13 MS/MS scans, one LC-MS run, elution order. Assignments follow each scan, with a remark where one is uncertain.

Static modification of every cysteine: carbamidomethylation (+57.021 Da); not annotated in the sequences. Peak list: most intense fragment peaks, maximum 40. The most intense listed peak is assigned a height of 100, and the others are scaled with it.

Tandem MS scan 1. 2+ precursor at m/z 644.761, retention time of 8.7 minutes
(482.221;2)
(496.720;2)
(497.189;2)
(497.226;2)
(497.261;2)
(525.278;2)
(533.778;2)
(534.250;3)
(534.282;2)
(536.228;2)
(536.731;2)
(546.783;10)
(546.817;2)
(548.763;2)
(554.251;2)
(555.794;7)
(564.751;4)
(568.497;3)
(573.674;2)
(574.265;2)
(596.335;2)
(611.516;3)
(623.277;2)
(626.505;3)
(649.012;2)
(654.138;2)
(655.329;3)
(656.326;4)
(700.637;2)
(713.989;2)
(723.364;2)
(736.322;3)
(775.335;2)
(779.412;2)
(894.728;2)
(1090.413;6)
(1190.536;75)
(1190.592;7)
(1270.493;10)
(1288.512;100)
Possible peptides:
* T(ph)PRTPAS(ph)QDR, probability 30%
* TPRT(ph)PAS(ph)QDR, probability 25%
The peaks do not settle the modification site.
Neutral mass: 1287.507 Da
What each peak is (best match):
(482.221;2) (none)
(496.720;2) (y(8)-H2O^2+)
(497.189;2) (none)
(497.226;2) (y(8)-H2O^2+ iso1)
(497.261;2) (none)
(525.278;2) (none)
(533.778;2) (none)
(534.250;3) (none)
(534.282;2) (none)
(536.228;2) (b(4))
(536.731;2) (none)
(546.783;10) (none)
(546.817;2) (none)
(548.763;2) (none)
(554.251;2) (y(9)^2+)
(555.794;7) (none)
(564.751;4) (none)
(568.497;3) (none)
(573.674;2) (none)
(574.265;2) (none)
(596.335;2) (none)
(611.516;3) (none)
(623.277;2) (none)
(626.505;3) (none)
(649.012;2) (none)
(654.138;2) (none)
(655.329;3) (none)
(656.326;4) (none)
(700.637;2) (none)
(713.989;2) (none)
(723.364;2) (none)
(736.322;3) (none)
(775.335;2) (none)
(779.412;2) (none)
(894.728;2) (none)
(1090.413;6) (none)
(1190.536;75) (none)
(1190.592;7) (none)
(1270.493;10) (none)
(1288.512;100) (p)

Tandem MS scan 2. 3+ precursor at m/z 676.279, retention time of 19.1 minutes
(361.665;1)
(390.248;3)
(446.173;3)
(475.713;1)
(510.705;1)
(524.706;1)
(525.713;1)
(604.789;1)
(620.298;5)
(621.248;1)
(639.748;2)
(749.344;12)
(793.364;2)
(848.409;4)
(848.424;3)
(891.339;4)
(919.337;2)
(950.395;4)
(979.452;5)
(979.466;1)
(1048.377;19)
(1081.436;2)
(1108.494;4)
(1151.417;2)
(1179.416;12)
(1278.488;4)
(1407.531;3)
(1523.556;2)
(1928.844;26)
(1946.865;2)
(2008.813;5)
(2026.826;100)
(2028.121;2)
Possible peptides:
* HREDS(ph)DVEMVEDDSRK, probability 90%
Monoisotopic mass: 2025.8099 Da | Protein's organism: Homo sapiens | Neutral mass: 2025.815 Da
What each peak is:
(361.665;1) (none)
(390.248;3) (y(3))
(446.173;3) (none)
(475.713;1) (none)
(510.705;1) (none)
(524.706;1) (none)
(525.713;1) (none)
(604.789;1) (none)
(620.298;5) (y(5))
(621.248;1) (none)
(639.748;2) (b(10)^2+)
(749.344;12) (y(6))
(793.364;2) (none)
(848.409;4) (y(7))
(848.424;3) (none)
(891.339;4) (a(7))
(919.337;2) (b(7))
(950.395;4) (b(8)-H3PO4)
(979.452;5) (y(8))
(979.466;1) (none)
(1048.377;19) (b(8))
(1081.436;2) (b(9)-H3PO4)
(1108.494;4) (y(9))
(1151.417;2) (a(9))
(1179.416;12) (b(9))
(1278.488;4) (b(10))
(1407.531;3) (b(11))
(1523.556;2) (none)
(1928.844;26) (none)
(1946.865;2) (none)
(2008.813;5) (none)
(2026.826;100) (p)
(2028.121;2) (none)

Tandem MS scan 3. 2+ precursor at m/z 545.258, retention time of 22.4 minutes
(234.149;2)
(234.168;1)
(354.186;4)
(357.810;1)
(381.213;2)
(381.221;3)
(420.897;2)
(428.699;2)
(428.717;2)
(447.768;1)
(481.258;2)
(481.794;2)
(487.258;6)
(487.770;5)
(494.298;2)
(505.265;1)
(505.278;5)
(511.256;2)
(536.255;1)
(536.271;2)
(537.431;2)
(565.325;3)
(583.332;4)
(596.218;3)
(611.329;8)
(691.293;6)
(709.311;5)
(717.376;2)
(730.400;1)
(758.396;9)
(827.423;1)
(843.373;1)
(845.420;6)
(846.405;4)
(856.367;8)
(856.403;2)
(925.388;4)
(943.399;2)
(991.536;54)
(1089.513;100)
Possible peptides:
* RGAS(ph)GSIFSK, probability 98%
Monoisotopic mass: 1088.5016 Da | Protein's organism: Homo sapiens | Neutral mass: 1088.501 Da
What each peak is:
(234.149;2) (y(2))
(234.168;1) (none)
(354.186;4) (b(4)-H3PO4)
(357.810;1) (none)
(381.213;2) (y(3))
(381.221;3) (none)
(420.897;2) (none)
(428.699;2) (none)
(428.717;2) (none)
(447.768;1) (none)
(481.258;2) (none)
(481.794;2) (none)
(487.258;6) (none)
(487.770;5) (none)
(494.298;2) (y(4))
(505.265;1) (none)
(505.278;5) (none)
(511.256;2) (none)
(536.255;1) (p-H2O^2+)
(536.271;2) (none)
(537.431;2) (none)
(565.325;3) (none)
(583.332;4) (none)
(596.218;3) (b(6))
(611.329;8) (b(7)-H3PO4)
(691.293;6) (b(7)-H2O)
(709.311;5) (b(7))
(717.376;2) (none)
(730.400;1) (none)
(758.396;9) (b(8)-H3PO4)
(827.423;1) (none)
(843.373;1) (none)
(845.420;6) (b(9)-H3PO4)
(846.405;4) (none)
(856.367;8) (b(8))
(856.403;2) (none)
(925.388;4) (b(9)-H2O)
(943.399;2) (b(9))
(991.536;54) (none)
(1089.513;100) (p)

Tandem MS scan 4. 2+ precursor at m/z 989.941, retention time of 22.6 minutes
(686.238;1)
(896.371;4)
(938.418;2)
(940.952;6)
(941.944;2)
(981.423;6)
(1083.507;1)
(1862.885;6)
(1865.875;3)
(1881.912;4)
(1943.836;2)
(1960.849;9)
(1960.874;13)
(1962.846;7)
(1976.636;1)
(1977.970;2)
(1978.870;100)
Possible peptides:
* QPLSEASNQQPLS(ph)GGEEK, probability 60%
Neutral mass: 1977.867 Da
What each peak is:
(686.238;1) (y(6))
(896.371;4) (y(8))
(938.418;2) (b(9)-NH3)
(940.952;6) (p-H3PO4^2+)
(941.944;2) (none)
(981.423;6) (p-NH3^2+)
(1083.507;1) (b(10))
(1862.885;6) (none)
(1865.875;3) (none)
(1881.912;4) (none)
(1943.836;2) (none)
(1960.849;9) (none)
(1960.874;13) (none)
(1962.846;7) (none)
(1976.636;1) (none)
(1977.970;2) (none)
(1978.870;100) (p)

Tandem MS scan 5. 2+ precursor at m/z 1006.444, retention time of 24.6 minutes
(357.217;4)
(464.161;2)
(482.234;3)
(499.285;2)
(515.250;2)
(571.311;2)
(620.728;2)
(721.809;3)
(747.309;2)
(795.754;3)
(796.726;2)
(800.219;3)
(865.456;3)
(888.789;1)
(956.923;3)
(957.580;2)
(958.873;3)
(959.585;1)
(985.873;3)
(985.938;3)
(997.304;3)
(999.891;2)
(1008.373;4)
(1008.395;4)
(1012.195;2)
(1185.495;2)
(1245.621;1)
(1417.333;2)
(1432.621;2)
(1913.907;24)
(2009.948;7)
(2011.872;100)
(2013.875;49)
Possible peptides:
* KVEVDGS(ph)LSDS(ph)HVSPPAK, probability 15%
* KVEVDGSLS(ph)DS(ph)HVSPPAK, probability 15%
* KVEVDGS(ph)LS(ph)DSHVSPPAK, probability 10%
* KVEVDGS(ph)LSDSHVS(ph)PPAK, probability 5%
The peaks do not settle the modification site.
Neutral mass: 2010.873 Da
What each peak is (best match):
(357.217;4) (b(3))
(464.161;2) (none)
(482.234;3) (none)
(499.285;2) (y(5))
(515.250;2) (none)
(571.311;2) (b(5))
(620.728;2) (none)
(721.809;3) (none)
(747.309;2) (none)
(795.754;3) (none)
(796.726;2) (none)
(800.219;3) (none)
(865.456;3) (none)
(888.789;1) (none)
(956.923;3) (none)
(957.580;2) (none)
(958.873;3) (none)
(959.585;1) (none)
(985.873;3) (none)
(985.938;3) (none)
(997.304;3) (none)
(999.891;2) (none)
(1008.373;4) (none)
(1008.395;4) (none)
(1012.195;2) (none)
(1185.495;2) (none)
(1245.621;1) (none)
(1417.333;2) (none)
(1432.621;2) (none)
(1913.907;24) (none)
(2009.948;7) (none)
(2011.872;100) (p)
(2013.875;49) (none)

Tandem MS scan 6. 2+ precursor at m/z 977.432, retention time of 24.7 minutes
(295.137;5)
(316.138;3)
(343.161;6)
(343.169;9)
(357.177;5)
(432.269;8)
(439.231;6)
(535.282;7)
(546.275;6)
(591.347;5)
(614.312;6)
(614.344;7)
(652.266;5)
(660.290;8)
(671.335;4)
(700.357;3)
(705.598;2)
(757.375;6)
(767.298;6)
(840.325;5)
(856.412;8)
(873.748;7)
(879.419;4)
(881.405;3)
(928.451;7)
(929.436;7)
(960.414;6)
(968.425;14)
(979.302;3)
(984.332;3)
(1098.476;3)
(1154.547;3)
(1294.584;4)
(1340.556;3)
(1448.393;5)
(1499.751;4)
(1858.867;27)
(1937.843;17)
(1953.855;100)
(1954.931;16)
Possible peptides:
* VQDLSAGGQGS(ph)LTDSGPER, probability 60%
* VQDLSAGGQGSLT(ph)DSGPER, probability 25%
* VQDLSAGGQGSLTDS(ph)GPER, probability 5%
The peaks do not settle the modification site.
Protein's organism: Homo sapiens | Neutral mass: 1952.849 Da
What each peak is (best match):
(295.137;5) (none)
(316.138;3) (none)
(343.161;6) (b(3))
(343.169;9) (none)
(357.177;5) (none)
(432.269;8) (none)
(439.231;6) (none)
(535.282;7) (none)
(546.275;6) (none)
(591.347;5) (none)
(614.312;6) (b(6))
(614.344;7) (none)
(652.266;5) (none)
(660.290;8) (y(6))
(671.335;4) (b(7))
(700.357;3) (none)
(705.598;2) (none)
(757.375;6) (y(16)-H3PO4^2+)
(767.298;6) (none)
(840.325;5) (none)
(856.412;8) (b(9))
(873.748;7) (none)
(879.419;4) (none)
(881.405;3) (none)
(928.451;7) (p-H3PO4^2+)
(929.436;7) (none)
(960.414;6) (none)
(968.425;14) (p-H2O^2+)
(979.302;3) (none)
(984.332;3) (none)
(1098.476;3) (none)
(1154.547;3) (none)
(1294.584;4) (b(13))
(1340.556;3) (y(13))
(1448.393;5) (none)
(1499.751;4) (none)
(1858.867;27) (none)
(1937.843;17) (none)
(1953.855;100) (p)
(1954.931;16) (none)

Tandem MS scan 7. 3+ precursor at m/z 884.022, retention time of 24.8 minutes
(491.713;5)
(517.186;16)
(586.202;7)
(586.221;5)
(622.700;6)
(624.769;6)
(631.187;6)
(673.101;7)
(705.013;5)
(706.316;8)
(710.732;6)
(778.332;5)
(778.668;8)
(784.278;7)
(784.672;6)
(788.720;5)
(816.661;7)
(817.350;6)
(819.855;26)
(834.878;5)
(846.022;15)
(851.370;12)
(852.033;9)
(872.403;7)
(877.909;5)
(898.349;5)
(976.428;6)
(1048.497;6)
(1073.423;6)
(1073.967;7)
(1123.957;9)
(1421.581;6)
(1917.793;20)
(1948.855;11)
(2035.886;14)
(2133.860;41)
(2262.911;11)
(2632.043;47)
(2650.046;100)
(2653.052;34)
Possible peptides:
* DSGQESES(ph)IPEYTAEEEREDNR, probability 50%
* DSGQES(ph)ESIPEYTAEEEREDNR, probability 25%
* DSGQESESIPEY(ph)TAEEEREDNR, probability 15%
The peaks do not settle the modification site.
Protein's organism: Homo sapiens | Neutral mass: 2649.044 Da
What each peak is (best match):
(491.713;5) (none)
(517.186;16) (b(5))
(586.202;7) (b(6)-H2O)
(586.221;5) (none)
(622.700;6) (none)
(624.769;6) (y(10)^2+)
(631.187;6) (none)
(673.101;7) (none)
(705.013;5) (none)
(706.316;8) (y(11)^2+)
(710.732;6) (none)
(778.332;5) (none)
(778.668;8) (none)
(784.278;7) (none)
(784.672;6) (none)
(788.720;5) (none)
(816.661;7) (none)
(817.350;6) (none)
(819.855;26) (none)
(834.878;5) (none)
(846.022;15) (none)
(851.370;12) (p-H3PO4^3+)
(852.033;9) (none)
(872.403;7) (none)
(877.909;5) (none)
(898.349;5) (none)
(976.428;6) (none)
(1048.497;6) (none)
(1073.423;6) (none)
(1073.967;7) (none)
(1123.957;9) (none)
(1421.581;6) (none)
(1917.793;20) (y(15))
(1948.855;11) (y(16)-H3PO4)
(2035.886;14) (y(17)-H3PO4)
(2133.860;41) (y(17))
(2262.911;11) (y(18))
(2632.043;47) (none)
(2650.046;100) (p)
(2653.052;34) (none)

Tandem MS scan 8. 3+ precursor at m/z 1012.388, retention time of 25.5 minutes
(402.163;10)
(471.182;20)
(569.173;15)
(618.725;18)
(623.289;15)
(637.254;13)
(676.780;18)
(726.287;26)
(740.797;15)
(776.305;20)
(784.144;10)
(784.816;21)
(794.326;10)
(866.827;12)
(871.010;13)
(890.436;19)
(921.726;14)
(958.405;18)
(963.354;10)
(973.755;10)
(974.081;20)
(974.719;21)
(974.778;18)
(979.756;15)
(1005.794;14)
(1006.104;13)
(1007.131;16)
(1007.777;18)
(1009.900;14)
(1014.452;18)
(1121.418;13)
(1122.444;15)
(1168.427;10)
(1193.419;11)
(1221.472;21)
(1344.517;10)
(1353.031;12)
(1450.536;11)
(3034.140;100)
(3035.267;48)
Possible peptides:
* SSSSASSEASETCQSVSECSS(ph)PTSDWSK, probability 35%
* SSSSASSEASETCQSVSECS(ph)SPTSDWSK, probability 5%
* SSSSASSEASETCQSVSECSSPTS(ph)DWSK, probability 5%
* SSSSASSEASETCQSVSECSSPTSDWS(ph)K, probability 5%
The peaks do not settle the modification site.
Neutral mass: 3034.142 Da
What each peak is (best match):
(402.163;10) (b(5)-H2O)
(471.182;20) (none)
(569.173;15) (none)
(618.725;18) (none)
(623.289;15) (none)
(637.254;13) (none)
(676.780;18) (y(12)-H3PO4^2+)
(726.287;26) (none)
(740.797;15) (none)
(776.305;20) (b(9)-H2O)
(784.144;10) (none)
(784.816;21) (none)
(794.326;10) (b(9))
(866.827;12) (none)
(871.010;13) (none)
(890.436;19) (none)
(921.726;14) (none)
(958.405;18) (none)
(963.354;10) (none)
(973.755;10) (none)
(974.081;20) (none)
(974.719;21) (none)
(974.778;18) (none)
(979.756;15) (none)
(1005.794;14) (none)
(1006.104;13) (none)
(1007.131;16) (none)
(1007.777;18) (none)
(1009.900;14) (none)
(1014.452;18) (none)
(1121.418;13) (y(19)^2+)
(1122.444;15) (none)
(1168.427;10) (none)
(1193.419;11) (none)
(1221.472;21) (y(21)^2+)
(1344.517;10) (none)
(1353.031;12) (none)
(1450.536;11) (y(12))
(3034.140;100) (none)
(3035.267;48) (none)

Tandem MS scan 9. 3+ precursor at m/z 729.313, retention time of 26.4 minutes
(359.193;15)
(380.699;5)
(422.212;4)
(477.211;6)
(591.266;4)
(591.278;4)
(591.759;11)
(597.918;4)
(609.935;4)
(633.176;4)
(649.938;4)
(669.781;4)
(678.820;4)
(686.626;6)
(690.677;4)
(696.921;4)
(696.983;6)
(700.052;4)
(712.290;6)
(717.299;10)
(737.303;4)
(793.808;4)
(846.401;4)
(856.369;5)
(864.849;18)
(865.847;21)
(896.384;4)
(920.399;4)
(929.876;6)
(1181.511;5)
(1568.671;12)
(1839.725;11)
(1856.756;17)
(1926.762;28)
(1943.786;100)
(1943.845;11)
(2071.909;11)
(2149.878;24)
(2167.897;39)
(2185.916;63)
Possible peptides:
* ELSQCNCIDLSKS(ph)PDPDK, probability 80%
* ELSQCNCIDLS(ph)KSPDPDK, probability 10%
The peaks do not settle the modification site.
Protein's organism: Homo sapiens | Neutral mass: 2184.917 Da
What each peak is (best match):
(359.193;15) (y(3))
(380.699;5) (none)
(422.212;4) (none)
(477.211;6) (y(8)^2+)
(591.266;4) (y(10)^2+)
(591.278;4) (none)
(591.759;11) (none)
(597.918;4) (none)
(609.935;4) (none)
(633.176;4) (none)
(649.938;4) (none)
(669.781;4) (none)
(678.820;4) (y(12)-H3PO4^2+)
(686.626;6) (none)
(690.677;4) (none)
(696.921;4) (none)
(696.983;6) (none)
(700.052;4) (none)
(712.290;6) (none)
(717.299;10) (none)
(737.303;4) (none)
(793.808;4) (none)
(846.401;4) (none)
(856.369;5) (none)
(864.849;18) (y(14)^2+)
(865.847;21) (none)
(896.384;4) (none)
(920.399;4) (none)
(929.876;6) (none)
(1181.511;5) (y(10))
(1568.671;12) (y(13))
(1839.725;11) (y(15)-NH3)
(1856.756;17) (y(15))
(1926.762;28) (y(16)-NH3)
(1943.786;100) (y(16))
(1943.845;11) (none)
(2071.909;11) (none)
(2149.878;24) (none)
(2167.897;39) (none)
(2185.916;63) (p)

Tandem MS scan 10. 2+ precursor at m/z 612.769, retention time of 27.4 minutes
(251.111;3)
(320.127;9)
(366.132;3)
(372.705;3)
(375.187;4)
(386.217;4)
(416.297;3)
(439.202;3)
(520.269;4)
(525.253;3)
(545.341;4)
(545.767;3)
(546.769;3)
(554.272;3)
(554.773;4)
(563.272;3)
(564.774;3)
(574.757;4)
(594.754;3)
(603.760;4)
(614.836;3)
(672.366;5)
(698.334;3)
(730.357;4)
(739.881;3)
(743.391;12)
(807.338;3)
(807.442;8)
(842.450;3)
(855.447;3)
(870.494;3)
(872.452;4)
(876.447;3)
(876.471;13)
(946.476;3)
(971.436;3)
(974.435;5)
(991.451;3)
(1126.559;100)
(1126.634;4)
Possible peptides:
* SYS(ph)FDEIRK, probability 98%
Monoisotopic mass: 1223.5224 Da | Protein's organism: Homo sapiens | Neutral mass: 1223.523 Da
What each peak is:
(251.111;3) (none)
(320.127;9) (b(3)-H3PO4)
(366.132;3) (none)
(372.705;3) (none)
(375.187;4) (none)
(386.217;4) (none)
(416.297;3) (y(3))
(439.202;3) (none)
(520.269;4) (y(8)-H3PO4^2+)
(525.253;3) (none)
(545.341;4) (y(4))
(545.767;3) (none)
(546.769;3) (none)
(554.272;3) (none)
(554.773;4) (none)
(563.272;3) (none)
(564.774;3) (none)
(574.757;4) (none)
(594.754;3) (none)
(603.760;4) (p-H2O^2+)
(614.836;3) (none)
(672.366;5) (none)
(698.334;3) (none)
(730.357;4) (none)
(739.881;3) (none)
(743.391;12) (none)
(807.338;3) (none)
(807.442;8) (y(6))
(842.450;3) (none)
(855.447;3) (none)
(870.494;3) (none)
(872.452;4) (none)
(876.447;3) (y(7)-H3PO4)
(876.471;13) (none)
(946.476;3) (none)
(971.436;3) (none)
(974.435;5) (y(7))
(991.451;3) (none)
(1126.559;100) (none)
(1126.634;4) (none)

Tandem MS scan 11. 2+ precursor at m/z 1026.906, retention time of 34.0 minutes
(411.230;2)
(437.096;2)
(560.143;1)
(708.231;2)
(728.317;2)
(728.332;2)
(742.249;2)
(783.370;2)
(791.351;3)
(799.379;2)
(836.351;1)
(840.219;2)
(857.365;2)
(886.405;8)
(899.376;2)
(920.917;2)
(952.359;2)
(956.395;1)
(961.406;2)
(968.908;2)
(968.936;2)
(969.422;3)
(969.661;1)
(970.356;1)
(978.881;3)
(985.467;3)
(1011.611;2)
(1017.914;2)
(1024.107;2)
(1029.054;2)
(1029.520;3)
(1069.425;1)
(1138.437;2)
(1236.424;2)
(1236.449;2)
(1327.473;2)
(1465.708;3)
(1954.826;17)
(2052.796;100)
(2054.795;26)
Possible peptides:
* S(ph)SSMSS(ph)IDLVSASDDVHR, probability 35%
* SSS(ph)MSS(ph)IDLVSASDDVHR, probability 15%
* SS(ph)SMSS(ph)IDLVSASDDVHR, probability 15%
* S(ph)SSMS(ph)SIDLVSASDDVHR, probability 5%
The peaks do not settle the modification site.
Neutral mass: 2051.797 Da
What each peak is (best match):
(411.230;2) (none)
(437.096;2) (none)
(560.143;1) (b(5))
(708.231;2) (none)
(728.317;2) (none)
(728.332;2) (y(6))
(742.249;2) (b(7)-H3PO4)
(783.370;2) (none)
(791.351;3) (none)
(799.379;2) (y(7))
(836.351;1) (none)
(840.219;2) (b(7))
(857.365;2) (none)
(886.405;8) (y(8))
(899.376;2) (none)
(920.917;2) (none)
(952.359;2) (none)
(956.395;1) (none)
(961.406;2) (none)
(968.908;2) (none)
(968.936;2) (none)
(969.422;3) (none)
(969.661;1) (none)
(970.356;1) (b(9)-H3PO4)
(978.881;3) (none)
(985.467;3) (y(9))
(1011.611;2) (none)
(1017.914;2) (p-H2O^2+)
(1024.107;2) (none)
(1029.054;2) (none)
(1029.520;3) (none)
(1069.425;1) (b(10)-H3PO4)
(1138.437;2) (none)
(1236.424;2) (b(11)-H2O)
(1236.449;2) (none)
(1327.473;2) (none)
(1465.708;3) (none)
(1954.826;17) (none)
(2052.796;100) (p)
(2054.795;26) (none)

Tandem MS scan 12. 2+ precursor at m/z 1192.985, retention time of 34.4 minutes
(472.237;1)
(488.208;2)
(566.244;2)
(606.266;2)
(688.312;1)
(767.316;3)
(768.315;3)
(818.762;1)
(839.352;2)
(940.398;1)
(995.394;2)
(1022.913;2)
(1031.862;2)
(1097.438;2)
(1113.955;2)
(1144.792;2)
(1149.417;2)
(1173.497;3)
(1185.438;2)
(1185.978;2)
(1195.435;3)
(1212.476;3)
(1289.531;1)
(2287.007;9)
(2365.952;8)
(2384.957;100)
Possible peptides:
* SALEAESES(ph)LDSFTADSDSTSR, probability 85%
* SALEAES(ph)ESLDSFTADSDSTSR, probability 5%
The peaks do not settle the modification site.
Monoisotopic mass: 2383.9541 Da | Protein's organism: Homo sapiens | Neutral mass: 2383.955 Da
What each peak is (best match):
(472.237;1) (b(5))
(488.208;2) (none)
(566.244;2) (none)
(606.266;2) (none)
(688.312;1) (b(7))
(767.316;3) (y(7))
(768.315;3) (none)
(818.762;1) (none)
(839.352;2) (none)
(940.398;1) (none)
(995.394;2) (none)
(1022.913;2) (none)
(1031.862;2) (none)
(1097.438;2) (b(10))
(1113.955;2) (y(20)^2+)
(1144.792;2) (none)
(1149.417;2) (none)
(1173.497;3) (y(11))
(1185.438;2) (none)
(1185.978;2) (none)
(1195.435;3) (none)
(1212.476;3) (b(11))
(1289.531;1) (none)
(2287.007;9) (none)
(2365.952;8) (none)
(2384.957;100) (p)

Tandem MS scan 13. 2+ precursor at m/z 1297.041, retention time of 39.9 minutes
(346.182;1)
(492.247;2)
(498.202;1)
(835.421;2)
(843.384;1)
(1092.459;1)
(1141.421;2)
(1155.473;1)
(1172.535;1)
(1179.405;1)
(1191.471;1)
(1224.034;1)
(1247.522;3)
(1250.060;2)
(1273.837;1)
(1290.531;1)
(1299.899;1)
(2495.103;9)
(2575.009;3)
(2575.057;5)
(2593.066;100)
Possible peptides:
* LVVGTYDSSNASDSEFS(ph)DFETSR, probability 20%
* LVVGTYDSSNASDS(ph)EFSDFETSR, probability 15%
* LVVGTYDSSNAS(ph)DSEFSDFETSR, probability 10%
* LVVGTYDSS(ph)NASDSEFSDFETSR, probability 5%
The peaks do not settle the modification site.
Neutral mass: 2592.067 Da
What each peak is (best match):
(346.182;1) (none)
(492.247;2) (y(4))
(498.202;1) (none)
(835.421;2) (b(8))
(843.384;1) (none)
(1092.459;1) (none)
(1141.421;2) (y(20)^2+)
(1155.473;1) (none)
(1172.535;1) (none)
(1179.405;1) (none)
(1191.471;1) (none)
(1224.034;1) (none)
(1247.522;3) (none)
(1250.060;2) (none)
(1273.837;1) (none)
(1290.531;1) (none)
(1299.899;1) (none)
(2495.103;9) (none)
(2575.009;3) (none)
(2575.057;5) (none)
(2593.066;100) (p)

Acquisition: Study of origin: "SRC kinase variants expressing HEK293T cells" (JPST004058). The biological material was derived from Homo sapiens. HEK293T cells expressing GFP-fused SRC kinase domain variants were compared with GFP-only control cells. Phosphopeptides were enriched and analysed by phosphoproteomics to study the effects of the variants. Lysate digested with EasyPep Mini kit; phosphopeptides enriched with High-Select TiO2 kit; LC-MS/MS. Conditions of this sample: strain: HEK293T; material: cell lysate; extract: TiO2 phosphopeptide enrichment; genotype: GFP only (control). Digestion of the proteins employed trypsin.